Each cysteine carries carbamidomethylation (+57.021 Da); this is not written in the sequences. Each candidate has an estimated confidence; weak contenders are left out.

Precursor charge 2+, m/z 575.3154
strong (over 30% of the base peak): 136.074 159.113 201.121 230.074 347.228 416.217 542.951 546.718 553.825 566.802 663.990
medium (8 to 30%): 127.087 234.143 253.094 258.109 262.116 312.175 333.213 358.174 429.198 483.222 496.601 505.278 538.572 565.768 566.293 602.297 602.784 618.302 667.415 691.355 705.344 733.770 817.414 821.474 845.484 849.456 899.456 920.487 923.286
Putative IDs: no confident match

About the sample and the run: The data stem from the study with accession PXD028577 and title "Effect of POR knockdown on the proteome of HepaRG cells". Sample origin: Homo sapiens. The sample: strain: HepaRG; material: differentiated HepaRG cells. Proteins were proteolysed with trypsin. These spectra were measured on 6550 iFunnel Q-TOF LC/MS.